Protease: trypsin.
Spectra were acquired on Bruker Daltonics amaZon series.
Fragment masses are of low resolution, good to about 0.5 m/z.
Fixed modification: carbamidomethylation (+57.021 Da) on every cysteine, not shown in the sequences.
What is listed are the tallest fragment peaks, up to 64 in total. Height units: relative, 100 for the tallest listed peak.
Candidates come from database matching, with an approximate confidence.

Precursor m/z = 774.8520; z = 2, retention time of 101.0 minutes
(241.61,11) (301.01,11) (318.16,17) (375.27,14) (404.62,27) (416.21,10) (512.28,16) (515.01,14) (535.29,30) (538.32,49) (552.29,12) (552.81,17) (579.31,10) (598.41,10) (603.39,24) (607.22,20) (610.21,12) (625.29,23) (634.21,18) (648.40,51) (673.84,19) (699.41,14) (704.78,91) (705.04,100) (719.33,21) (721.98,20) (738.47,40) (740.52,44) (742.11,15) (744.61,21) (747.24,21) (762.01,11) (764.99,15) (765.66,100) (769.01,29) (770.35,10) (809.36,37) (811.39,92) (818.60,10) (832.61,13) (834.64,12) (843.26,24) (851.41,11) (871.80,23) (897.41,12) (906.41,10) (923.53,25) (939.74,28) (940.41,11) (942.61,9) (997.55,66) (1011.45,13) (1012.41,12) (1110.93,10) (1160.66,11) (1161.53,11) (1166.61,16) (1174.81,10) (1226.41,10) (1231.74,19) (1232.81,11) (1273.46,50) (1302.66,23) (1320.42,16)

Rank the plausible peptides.
AMADYWADSYVEK, probability 99%

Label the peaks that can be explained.
parent-H2O++ (765.66), y7 (811.39), y8 (997.55), b11 (1273.46), y4 (538.32), y6 (740.52), b6 (738.47), b7 (809.36), y5 (625.29), y11++ (673.84), y3 (375.27), b9 (1011.45), b5 (552.29), y9 (1160.66), b8-H2O (906.41)